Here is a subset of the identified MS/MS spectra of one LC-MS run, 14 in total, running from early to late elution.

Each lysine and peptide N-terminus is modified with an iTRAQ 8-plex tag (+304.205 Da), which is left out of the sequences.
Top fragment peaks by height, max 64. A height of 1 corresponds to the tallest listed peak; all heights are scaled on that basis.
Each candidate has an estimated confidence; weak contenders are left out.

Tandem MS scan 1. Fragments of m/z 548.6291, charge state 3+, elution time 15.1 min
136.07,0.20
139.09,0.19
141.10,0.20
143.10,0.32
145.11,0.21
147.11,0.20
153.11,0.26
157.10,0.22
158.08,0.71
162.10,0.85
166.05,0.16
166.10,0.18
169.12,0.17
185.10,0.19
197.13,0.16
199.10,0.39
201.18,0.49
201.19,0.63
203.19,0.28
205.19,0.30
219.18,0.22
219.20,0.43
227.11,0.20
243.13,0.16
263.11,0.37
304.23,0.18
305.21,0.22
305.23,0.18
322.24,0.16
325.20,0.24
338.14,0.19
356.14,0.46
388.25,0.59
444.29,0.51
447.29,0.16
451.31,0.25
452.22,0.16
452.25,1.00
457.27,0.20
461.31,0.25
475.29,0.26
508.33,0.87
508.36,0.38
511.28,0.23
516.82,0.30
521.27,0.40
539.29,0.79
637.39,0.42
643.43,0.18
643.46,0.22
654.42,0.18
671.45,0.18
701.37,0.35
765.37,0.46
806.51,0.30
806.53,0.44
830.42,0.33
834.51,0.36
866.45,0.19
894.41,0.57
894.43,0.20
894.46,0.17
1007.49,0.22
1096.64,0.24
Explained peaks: 451.31 [y1+ +K], 508.33 [y2+ +G], 637.39 [y3+ +E], 452.25 [b1+ +M(ox)], 539.29 [b2+ +S], 765.37 [b4+ +PE], 894.41 [b5+ +E], 1007.49 [b6+ +L], 521.27 [b2-H2O+], 701.37 [b4-CH4SO+], 830.42 [b5-CH4SO+], 511.28 [a2+], 356.14 [int PEE], 305.21 [cleaved tag]
Candidate: M(ox)SPEELEGK
Match confidence: confident
PTMs: oxidation on M1; Share of listed intensity explained: 32%

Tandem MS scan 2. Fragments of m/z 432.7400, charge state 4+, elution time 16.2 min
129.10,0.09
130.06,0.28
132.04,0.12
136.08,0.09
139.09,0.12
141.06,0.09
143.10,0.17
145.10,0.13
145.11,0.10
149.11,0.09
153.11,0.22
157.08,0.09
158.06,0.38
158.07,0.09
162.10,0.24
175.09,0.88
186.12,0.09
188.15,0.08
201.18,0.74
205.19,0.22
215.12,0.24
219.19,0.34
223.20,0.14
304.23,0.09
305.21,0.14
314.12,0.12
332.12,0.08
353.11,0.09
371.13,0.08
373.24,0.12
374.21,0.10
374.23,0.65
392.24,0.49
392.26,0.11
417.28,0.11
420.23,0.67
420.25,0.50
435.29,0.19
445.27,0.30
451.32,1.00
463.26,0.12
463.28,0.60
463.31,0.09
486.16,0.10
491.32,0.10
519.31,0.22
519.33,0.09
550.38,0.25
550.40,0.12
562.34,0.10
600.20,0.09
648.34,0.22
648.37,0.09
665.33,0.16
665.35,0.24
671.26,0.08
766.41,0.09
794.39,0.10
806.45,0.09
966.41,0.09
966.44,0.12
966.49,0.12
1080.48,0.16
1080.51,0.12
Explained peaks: 451.32 [y1+ +K], 420.23 [b1+ +D], 519.31 [b2+ +V], 648.34 [b3+ +E], 562.34 [y2-NH3+], 766.41 [y4-NH3+], 392.24 [a1+], 491.32 [a2+]
Candidate: DVELPSGM(ox)QK
Match confidence: fairly confident
PTMs: oxidation on M8; Share of listed intensity explained: 22%

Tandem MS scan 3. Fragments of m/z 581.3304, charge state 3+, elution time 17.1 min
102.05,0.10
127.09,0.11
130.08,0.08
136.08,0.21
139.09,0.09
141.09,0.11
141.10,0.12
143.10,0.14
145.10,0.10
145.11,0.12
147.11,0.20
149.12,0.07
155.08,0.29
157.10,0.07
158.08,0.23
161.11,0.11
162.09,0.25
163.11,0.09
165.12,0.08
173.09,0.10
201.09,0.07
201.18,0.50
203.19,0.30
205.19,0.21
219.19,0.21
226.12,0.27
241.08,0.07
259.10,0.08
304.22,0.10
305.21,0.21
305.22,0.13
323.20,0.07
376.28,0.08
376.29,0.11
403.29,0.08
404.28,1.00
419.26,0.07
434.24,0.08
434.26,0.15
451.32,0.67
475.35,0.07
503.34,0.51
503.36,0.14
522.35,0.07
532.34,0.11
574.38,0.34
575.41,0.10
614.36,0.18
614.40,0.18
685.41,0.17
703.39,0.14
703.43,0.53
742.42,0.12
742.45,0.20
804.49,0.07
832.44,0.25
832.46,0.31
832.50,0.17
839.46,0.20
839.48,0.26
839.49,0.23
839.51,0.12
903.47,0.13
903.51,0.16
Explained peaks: 451.32 [y1+ +K], 614.40 [y2+ +Y], 685.41 [y3+ +A], 742.45 [y4+ +G], 839.49 [y5+ +P], 404.28 [b1+ +V], 503.36 [b2+ +V], 574.38 [b3+ +A], 703.43 [b4+ +E], 832.46 [b5+ +E], 903.51 [b6+ +A], 376.29 [a1+], 475.35 [a2+], 804.49 [a5+], 226.12 [int APG], 102.05 [imm(E)], 136.08 [imm(Y)]
Candidate: VVAEEAPGAYK
Match confidence: confident
PTMs: only the fixed ones; Share of listed intensity explained: 40%

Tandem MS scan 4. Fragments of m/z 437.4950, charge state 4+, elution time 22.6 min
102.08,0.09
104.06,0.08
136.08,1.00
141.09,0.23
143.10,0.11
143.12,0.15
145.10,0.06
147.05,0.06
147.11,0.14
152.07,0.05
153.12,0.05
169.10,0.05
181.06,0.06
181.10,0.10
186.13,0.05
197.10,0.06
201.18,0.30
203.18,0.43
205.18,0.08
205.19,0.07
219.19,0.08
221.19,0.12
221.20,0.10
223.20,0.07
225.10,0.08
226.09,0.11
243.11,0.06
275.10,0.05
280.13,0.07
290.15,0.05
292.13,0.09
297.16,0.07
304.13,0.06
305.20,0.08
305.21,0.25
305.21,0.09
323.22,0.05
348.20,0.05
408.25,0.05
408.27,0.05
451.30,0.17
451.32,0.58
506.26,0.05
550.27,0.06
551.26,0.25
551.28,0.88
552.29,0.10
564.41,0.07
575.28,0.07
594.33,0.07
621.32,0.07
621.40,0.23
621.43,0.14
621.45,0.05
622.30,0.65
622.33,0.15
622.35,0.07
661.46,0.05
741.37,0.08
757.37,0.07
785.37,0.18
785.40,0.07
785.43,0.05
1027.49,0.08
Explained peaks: 451.32 [y1+ +K], 564.41 [y2+ +I], 621.43 [y3+ +G], 551.28 [b2+ +MD], 622.33 [b3+ +A], 785.37 [b4+ +Y], 1027.49 [b6+ +QN], 408.27 [a1+], 594.33 [a3+], 104.06 [imm(M)], 136.08 [imm(Y)], 305.21 [cleaved tag]
Candidate: MDAYQNVGIK
Match confidence: confident
PTMs: only the fixed ones; Share of listed intensity explained: 37%

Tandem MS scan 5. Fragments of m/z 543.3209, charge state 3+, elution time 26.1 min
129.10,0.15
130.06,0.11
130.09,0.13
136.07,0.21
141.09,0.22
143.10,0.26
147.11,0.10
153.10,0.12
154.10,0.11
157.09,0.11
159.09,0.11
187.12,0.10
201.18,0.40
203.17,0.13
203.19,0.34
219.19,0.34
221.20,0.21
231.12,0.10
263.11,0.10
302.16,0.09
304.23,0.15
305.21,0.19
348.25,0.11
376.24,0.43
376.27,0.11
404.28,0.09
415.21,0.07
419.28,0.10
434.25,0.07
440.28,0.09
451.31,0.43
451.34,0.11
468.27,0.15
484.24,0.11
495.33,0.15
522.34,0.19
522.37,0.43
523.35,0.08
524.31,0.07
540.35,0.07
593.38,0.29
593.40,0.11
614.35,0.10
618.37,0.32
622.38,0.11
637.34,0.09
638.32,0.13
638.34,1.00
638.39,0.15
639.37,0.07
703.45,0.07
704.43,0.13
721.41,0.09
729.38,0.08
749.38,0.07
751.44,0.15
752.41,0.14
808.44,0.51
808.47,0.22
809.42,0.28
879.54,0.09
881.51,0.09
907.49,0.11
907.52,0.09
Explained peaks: 451.31 [y1+ +K], 522.37 [y2+ +A], 593.38 [y3+ +A], 376.24 [b1+ +A], 638.34 [b3+ +FD], 751.44 [b4+ +L], 808.44 [b5+ +G], 907.52 [b6+ +V], 704.43 [y4-NH3+], 618.37 [y9-NH3++], 348.25 [a1+], 495.33 [a2+], 305.21 [cleaved tag]
Candidate: AFDLGVQAAK
Match confidence: confident
PTMs: only the fixed ones; Share of listed intensity explained: 38%

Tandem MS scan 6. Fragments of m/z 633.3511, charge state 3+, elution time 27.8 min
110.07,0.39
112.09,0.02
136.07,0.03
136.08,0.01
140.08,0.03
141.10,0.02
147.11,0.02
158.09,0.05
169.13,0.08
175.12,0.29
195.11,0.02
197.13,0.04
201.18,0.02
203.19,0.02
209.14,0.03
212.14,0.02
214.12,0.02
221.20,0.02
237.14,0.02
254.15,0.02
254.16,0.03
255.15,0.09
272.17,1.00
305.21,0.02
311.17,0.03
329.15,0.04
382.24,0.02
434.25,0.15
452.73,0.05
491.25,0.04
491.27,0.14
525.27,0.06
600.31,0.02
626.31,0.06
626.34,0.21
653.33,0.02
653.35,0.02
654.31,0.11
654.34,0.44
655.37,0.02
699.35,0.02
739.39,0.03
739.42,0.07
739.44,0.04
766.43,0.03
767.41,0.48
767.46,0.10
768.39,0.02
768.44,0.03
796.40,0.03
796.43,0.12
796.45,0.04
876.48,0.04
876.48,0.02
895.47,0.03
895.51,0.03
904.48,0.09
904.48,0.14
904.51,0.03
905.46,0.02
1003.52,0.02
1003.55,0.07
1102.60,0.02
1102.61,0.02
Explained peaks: 175.12 [y1+ +R], 272.17 [y2+ +P], 600.31 [y6+], 699.35 [y7+ +V], 796.43 [y8+ +P], 895.51 [y9+ +V], 434.25 [b1+ +E], 491.27 [b2+ +G], 654.34 [b3+ +Y], 767.41 [b4+ +L], 904.48 [b5+ +H], 452.73 [b5++], 1003.55 [b6+ +V], 1102.61 [b7+ +V], 158.09 [y1-NH3+], 254.16 [y2-H2O+], 255.15 [y2-NH3+], 525.27 [y5-H2O+], 626.34 [a3+], 739.42 [a4+], 876.48 [a5+], 169.13 [int VP-CO], 197.13 [int VP], 209.14 [int HV-CO], 214.12 [int VGG], 237.14 [int HV], 254.15 [int PVG], 311.17 [int PVGG], 329.15 [int GGVD], 110.07 [imm(H)], 112.09 [imm(R-NH3)], 136.07 [imm(Y)], 305.21 [cleaved tag]
Candidate: EGYLHVVPVGGVDPR
Match confidence: confident
PTMs: only the fixed ones; Share of listed intensity explained: 81%

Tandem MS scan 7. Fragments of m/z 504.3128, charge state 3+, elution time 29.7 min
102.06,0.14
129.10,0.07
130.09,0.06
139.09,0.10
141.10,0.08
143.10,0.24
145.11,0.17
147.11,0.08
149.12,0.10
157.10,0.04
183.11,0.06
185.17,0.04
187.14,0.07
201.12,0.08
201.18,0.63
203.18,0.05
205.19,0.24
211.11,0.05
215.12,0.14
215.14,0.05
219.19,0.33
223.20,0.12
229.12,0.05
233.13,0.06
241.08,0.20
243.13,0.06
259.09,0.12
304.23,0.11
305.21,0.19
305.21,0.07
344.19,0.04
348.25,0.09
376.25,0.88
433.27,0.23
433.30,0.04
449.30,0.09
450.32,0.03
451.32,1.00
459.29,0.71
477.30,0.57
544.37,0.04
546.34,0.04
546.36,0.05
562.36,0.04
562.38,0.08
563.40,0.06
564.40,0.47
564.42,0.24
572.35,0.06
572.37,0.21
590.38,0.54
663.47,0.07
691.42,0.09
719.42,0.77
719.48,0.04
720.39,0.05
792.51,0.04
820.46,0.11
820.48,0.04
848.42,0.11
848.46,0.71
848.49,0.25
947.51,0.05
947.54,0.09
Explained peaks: 451.32 [y1+ +K], 564.40 [y2+ +L], 663.47 [y3+ +V], 792.51 [y4+ +E], 376.25 [b1+ +A], 477.30 [b2+ +T], 590.38 [b3+ +L], 719.42 [b4+ +E], 848.46 [b5+ +E], 947.54 [b6+ +V], 433.30 [y1-H2O+], 459.29 [b2-H2O+], 572.37 [b3-H2O+], 348.25 [a1+], 449.30 [a2+], 562.38 [a3+], 691.42 [a4+], 820.46 [a5+], 187.14 [int TL-CO], 201.12 [int EV-CO], 211.11 [int EV-H2O], 215.14 [int TL], 229.12 [int EV], 241.08 [int EE-H2O], 243.13 [int LE], 259.09 [int EE], 102.06 [imm(E)], 305.21 [cleaved tag], 563.40 [a3+ isotope]
Candidate: ATLEEVLK
Match confidence: confident
PTMs: only the fixed ones; Share of listed intensity explained: 64%

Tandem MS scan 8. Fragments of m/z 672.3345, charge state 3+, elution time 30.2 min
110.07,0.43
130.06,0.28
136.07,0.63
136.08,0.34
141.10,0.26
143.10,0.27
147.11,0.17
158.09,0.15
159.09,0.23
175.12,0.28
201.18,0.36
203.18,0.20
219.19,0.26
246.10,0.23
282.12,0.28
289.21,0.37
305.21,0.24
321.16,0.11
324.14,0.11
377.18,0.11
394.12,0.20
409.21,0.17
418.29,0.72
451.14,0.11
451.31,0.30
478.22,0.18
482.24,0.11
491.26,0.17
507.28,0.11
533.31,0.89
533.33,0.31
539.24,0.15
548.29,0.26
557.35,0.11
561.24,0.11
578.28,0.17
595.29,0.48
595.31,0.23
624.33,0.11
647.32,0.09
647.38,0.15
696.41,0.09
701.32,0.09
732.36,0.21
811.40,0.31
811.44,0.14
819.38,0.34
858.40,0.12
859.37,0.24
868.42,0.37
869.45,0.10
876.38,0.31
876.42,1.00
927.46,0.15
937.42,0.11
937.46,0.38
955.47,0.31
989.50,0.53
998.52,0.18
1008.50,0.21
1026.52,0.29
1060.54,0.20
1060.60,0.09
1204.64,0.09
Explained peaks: 175.12 [y1+ +R], 409.21 [y3+ +AY], 595.29 [y4+ +W], 732.36 [y5+ +H], 819.38 [y6+ +S], 876.42 [y7+ +G], 989.50 [y8+ +I], 1060.54 [y9+ +A], 418.29 [b1+ +I], 533.31 [b2+ +D], 696.41 [b3+ +Y], 811.40 [b4+ +D], 868.42 [b5+ +G], 955.47 [b6+ +S], 1026.52 [b7+ +A], 158.09 [y1-NH3+], 321.16 [y2-NH3+], 578.28 [y4-NH3+], 858.40 [y7-H2O+], 859.37 [y7-NH3+], 937.46 [b6-H2O+], 1008.50 [b7-H2O+], 927.46 [a6+], 998.52 [a7+], 282.12 [int GSH], 324.14 [int HW], 394.12 [int DYD], 451.14 [int DYDG], 110.07 [imm(H)], 136.07 [imm(Y)], 159.09 [imm(W)], 305.21 [cleaved tag]
Candidate: IDYDGSAIGSHWAYR
Match confidence: confident
PTMs: only the fixed ones; Share of listed intensity explained: 62%

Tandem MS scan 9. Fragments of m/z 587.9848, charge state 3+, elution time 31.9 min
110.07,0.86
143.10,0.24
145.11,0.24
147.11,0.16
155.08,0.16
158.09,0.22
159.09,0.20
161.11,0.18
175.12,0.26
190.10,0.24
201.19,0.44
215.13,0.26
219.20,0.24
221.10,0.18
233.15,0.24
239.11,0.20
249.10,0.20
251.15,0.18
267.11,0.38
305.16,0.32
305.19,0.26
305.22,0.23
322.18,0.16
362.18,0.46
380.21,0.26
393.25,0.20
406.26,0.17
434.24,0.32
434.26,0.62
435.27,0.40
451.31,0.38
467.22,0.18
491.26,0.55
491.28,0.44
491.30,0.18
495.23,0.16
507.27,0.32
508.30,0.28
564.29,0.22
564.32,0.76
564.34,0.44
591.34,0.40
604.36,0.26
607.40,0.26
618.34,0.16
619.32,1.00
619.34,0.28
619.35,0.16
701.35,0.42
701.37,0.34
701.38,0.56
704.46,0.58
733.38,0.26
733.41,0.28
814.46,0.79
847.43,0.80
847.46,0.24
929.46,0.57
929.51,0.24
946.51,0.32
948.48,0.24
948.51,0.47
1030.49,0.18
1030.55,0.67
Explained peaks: 175.12 [y1+ +R], 322.18 [y2+ +F], 435.27 [y3+ +I], 564.32 [y4+ +E], 701.37 [y5+ +H], 814.46 [y6+ +I], 929.46 [y7+ +D], 1030.55 [y8+ +T], 434.26 [b1+ +E], 491.28 [b2+ +G], 619.34 [b3+ +Q], 948.48 [b6+ +ITD], 158.09 [y1-NH3+], 305.16 [y2-NH3+], 507.27 [y8-NH3++], 406.26 [a1+], 591.34 [a3+], 467.22 [int TDIH], 110.07 [imm(H)], 305.22 [cleaved tag]
Candidate: EGQITDIHEIFR
Match confidence: confident
PTMs: only the fixed ones; Share of listed intensity explained: 38%
Likely also present: EGLENVLPGVK/3 at m/z 588.35, with 604.36 [b3+], 607.40 [y3+], 704.46 [y4+], 733.41 [b4+], 946.51 [b6+]

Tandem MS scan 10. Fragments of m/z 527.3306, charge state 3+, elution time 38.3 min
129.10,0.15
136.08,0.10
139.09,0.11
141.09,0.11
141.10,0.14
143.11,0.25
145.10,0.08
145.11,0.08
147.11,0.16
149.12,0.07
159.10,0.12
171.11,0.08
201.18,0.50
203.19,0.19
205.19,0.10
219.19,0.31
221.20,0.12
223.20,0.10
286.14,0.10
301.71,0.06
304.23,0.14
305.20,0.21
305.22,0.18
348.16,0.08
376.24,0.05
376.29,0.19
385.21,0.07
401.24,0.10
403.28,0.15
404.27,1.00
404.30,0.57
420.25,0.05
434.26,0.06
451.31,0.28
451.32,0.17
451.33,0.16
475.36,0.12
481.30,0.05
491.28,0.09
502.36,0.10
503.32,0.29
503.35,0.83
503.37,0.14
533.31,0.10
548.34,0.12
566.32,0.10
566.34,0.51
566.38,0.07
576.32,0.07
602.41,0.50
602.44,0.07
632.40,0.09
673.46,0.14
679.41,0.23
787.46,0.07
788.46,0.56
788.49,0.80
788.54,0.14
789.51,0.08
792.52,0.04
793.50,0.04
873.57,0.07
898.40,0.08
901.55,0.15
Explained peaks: 451.32 [y1+ +K], 566.34 [y2+ +D], 679.41 [y3+ +I], 792.52 [y4+ +I], 404.27 [b1+ +V], 503.35 [b2+ +V], 602.41 [b3+ +V], 673.46 [b4+ +A], 788.49 [b5+ +D], 901.55 [b6+ +I], 548.34 [y2-H2O+], 376.29 [a1+], 475.36 [a2+], 873.57 [a6+], 171.11 [int VA], 286.14 [int VAD], 385.21 [int VVAD], 305.22 [cleaved tag]
Candidate: VVVADIIDK
Match confidence: confident
PTMs: only the fixed ones; Share of listed intensity explained: 44%

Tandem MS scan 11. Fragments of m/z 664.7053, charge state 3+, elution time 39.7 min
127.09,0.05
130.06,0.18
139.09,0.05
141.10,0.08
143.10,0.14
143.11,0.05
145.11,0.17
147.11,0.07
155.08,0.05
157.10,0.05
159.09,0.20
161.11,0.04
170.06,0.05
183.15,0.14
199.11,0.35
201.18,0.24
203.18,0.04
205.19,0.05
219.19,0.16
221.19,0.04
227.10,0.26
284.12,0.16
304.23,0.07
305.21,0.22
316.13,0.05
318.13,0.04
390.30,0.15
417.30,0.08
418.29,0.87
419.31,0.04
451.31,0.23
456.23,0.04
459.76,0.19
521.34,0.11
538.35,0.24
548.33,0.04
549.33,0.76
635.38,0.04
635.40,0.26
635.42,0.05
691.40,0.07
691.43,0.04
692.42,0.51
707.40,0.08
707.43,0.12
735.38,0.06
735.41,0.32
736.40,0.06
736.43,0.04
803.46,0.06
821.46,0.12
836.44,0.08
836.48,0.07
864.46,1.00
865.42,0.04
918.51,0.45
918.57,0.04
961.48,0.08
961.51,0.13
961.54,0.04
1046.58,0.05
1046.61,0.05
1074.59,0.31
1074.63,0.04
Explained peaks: 451.31 [y1+ +K], 538.35 [y2+ +S], 635.40 [y3+ +P], 692.42 [y4+ +G], 821.46 [y5+ +E], 918.51 [y6+ +P], 459.76 [y6++], 418.29 [b1+ +I], 549.33 [b2+ +M], 735.41 [b3+ +W], 864.46 [b4+ +E], 961.51 [b5+ +P], 1074.59 [b6+ +I], 803.46 [y5-H2O+], 390.30 [a1+], 521.34 [a2+], 1046.61 [a6+], 127.09 [int GP-CO], 155.08 [int GP], 199.11 [int EP-CO], 227.10 [int EP], 284.12 [int PEG], 316.13 [int WE], 318.13 [int MW], 159.09 [imm(W)], 305.21 [cleaved tag], 736.40 [b3+ isotope], 736.43 [b3+ isotope]
Candidate: IMWEPIPEGPSK
Match confidence: confident
PTMs: only the fixed ones; Share of listed intensity explained: 73%

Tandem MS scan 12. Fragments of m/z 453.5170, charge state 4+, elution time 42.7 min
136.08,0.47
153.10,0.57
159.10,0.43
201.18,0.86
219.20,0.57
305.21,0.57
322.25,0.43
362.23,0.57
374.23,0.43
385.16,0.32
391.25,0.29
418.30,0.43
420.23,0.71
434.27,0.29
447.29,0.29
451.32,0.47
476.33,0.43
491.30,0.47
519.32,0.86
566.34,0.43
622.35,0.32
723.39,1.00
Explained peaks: 451.32 [y1+ +K], 566.34 [y2+ +D], 420.23 [b1+ +D], 519.32 [b2+ +V], 723.39 [b4+ +FG], 491.30 [a2+], 305.21 [cleaved tag]
Candidate: DVFGPAGALIDK
Match confidence: fairly confident
PTMs: only the fixed ones; Share of listed intensity explained: 40%

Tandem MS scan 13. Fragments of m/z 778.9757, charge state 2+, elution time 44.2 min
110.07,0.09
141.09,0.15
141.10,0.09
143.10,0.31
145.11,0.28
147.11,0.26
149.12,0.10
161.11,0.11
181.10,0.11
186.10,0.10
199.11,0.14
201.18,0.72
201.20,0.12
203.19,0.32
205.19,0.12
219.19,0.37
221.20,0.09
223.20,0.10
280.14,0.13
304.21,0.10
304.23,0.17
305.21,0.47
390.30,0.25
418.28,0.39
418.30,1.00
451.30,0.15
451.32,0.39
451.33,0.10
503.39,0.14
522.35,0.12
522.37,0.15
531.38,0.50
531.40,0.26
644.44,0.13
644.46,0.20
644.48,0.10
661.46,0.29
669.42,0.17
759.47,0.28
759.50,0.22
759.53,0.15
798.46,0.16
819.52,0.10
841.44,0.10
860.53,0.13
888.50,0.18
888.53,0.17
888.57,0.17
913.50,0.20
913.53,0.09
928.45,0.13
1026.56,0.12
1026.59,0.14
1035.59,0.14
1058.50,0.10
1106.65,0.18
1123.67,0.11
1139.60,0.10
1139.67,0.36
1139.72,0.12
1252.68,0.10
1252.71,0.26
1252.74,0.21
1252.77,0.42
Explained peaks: 451.32 [y1+ +K], 522.35 [y2+ +A], 669.42 [y3+ +F], 798.46 [y4+ +E], 913.50 [y5+ +D], 1026.59 [y6+ +L], 1139.67 [y7+ +L], 418.30 [b1+ +I], 531.38 [b2+ +L], 644.46 [b3+ +L], 759.50 [b4+ +D], 888.53 [b5+ +E], 1035.59 [b6+ +F], 1106.65 [b7+ +A], 390.30 [a1+], 503.39 [a2+], 860.53 [a5+], 305.21 [cleaved tag]
Candidate: ILLDEFAK
Match confidence: confident
PTMs: only the fixed ones; Share of listed intensity explained: 37%

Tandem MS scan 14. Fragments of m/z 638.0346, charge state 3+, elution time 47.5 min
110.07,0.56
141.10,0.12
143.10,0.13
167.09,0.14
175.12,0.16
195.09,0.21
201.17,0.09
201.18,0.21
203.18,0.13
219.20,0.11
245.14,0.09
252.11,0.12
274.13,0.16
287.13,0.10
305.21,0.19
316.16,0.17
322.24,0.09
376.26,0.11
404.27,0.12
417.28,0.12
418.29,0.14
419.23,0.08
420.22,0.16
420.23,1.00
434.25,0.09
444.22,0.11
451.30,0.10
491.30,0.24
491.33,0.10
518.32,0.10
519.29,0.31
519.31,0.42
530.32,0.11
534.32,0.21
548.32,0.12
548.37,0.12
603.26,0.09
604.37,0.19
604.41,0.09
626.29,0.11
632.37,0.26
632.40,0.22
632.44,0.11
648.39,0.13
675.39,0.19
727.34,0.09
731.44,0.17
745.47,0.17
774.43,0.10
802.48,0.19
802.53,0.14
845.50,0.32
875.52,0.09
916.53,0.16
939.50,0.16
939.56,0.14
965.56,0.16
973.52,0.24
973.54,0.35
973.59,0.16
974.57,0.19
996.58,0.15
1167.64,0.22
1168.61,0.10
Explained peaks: 175.12 [y1+ +R], 530.32 [y4+ +LIE], 774.43 [y6+ +ML], 845.50 [y7+ +A], 916.53 [y8+ +A], 973.54 [y9+ +G], 1167.64 [y11+ +GH], 420.23 [b1+ +D], 519.31 [b2+ +V], 632.40 [b3+ +L], 745.47 [b4+ +I], 802.48 [b5+ +G], 939.56 [b6+ +H], 996.58 [b7+ +G], 534.32 [b8++ +A], 287.13 [y2-NH3+], 491.30 [a2+], 604.41 [a3+], 632.37 [prec-NH3+++], 167.09 [int GH-CO], 195.09 [int GH], 252.11 [int GHG], 316.16 [int AML], 110.07 [imm(H)], 305.21 [cleaved tag]
Candidate: DVLIGHGAAMLLIER
Match confidence: confident
PTMs: only the fixed ones; Share of listed intensity explained: 53%

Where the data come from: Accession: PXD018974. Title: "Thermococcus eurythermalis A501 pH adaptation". Organism of origin: Thermococcus eurythermalis. Conditions of this sample: strain: A501; material: cells; medium: Thermococcales rich medium; time: mid-exponential phase; mixed conditions: pH 4, pH 7 (control), pH 9; genome: CP008887-CP008888. The proteins had been digested by trypsin. The mass spectrometer used for acquisition was TripleTOF 5600.